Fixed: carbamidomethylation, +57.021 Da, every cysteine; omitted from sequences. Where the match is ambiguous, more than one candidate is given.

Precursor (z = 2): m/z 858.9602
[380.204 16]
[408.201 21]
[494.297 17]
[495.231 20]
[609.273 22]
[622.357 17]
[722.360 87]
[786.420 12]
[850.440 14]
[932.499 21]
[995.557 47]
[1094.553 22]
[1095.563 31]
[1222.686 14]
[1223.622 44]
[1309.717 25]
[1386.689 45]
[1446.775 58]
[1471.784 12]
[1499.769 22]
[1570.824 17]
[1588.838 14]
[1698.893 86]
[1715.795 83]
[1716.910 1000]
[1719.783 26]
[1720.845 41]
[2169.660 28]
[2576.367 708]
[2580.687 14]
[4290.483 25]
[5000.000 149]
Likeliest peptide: AGAAHSNLPLYQYIAK (confidence 99%)
PTMs: none; Formula: C79H121N21O22; Calculated mass: 1715.8995 Da; Mass error: +3.7 ppm; Intensity explained: 57%; Backbone bonds with an ion: 12 of 15; Measured neutral mass: 1715.906 Da; Order not fixed by the main ion series: A1-G2, P9-L10
Labelled peaks:
[380.204 16] [a5]
[408.201 21] [b5]
[494.297 17] [y4]
[495.231 20] [b6]
[609.273 22] [b7]
[622.357 17] [y5]
[722.360 87] [b8]
[786.420 12] [y14-NH3²⁺]
[850.440 14] [prec-NH3²⁺]
[932.499 21] [b10]
[995.557 47] [y8]
[1094.553 22] [?]
[1095.563 31] [b11]
[1222.686 14] [y10]
[1223.622 44] [b12]
[1309.717 25] [y11]
[1386.689 45] [b13]
[1446.775 58] [y12]
[1471.784 12] [?]
[1499.769 22] [b14]
[1570.824 17] [b15]
[1588.838 14] [y14]
[1698.893 86] [?]
[1715.795 83] [?]
[1716.910 1000] [prec]
[1719.783 26] [?]
[1720.845 41] [?]
[2169.660 28] [?]
[2576.367 708] [?]
[2580.687 14] [?]
[4290.483 25] [?]
[5000.000 149] [?]

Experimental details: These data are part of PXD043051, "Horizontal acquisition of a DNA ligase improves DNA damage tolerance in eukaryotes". Biological source: Adineta vaga. Digestion of the proteins employed trypsin. MS/MS acquired on timsTOF Pro.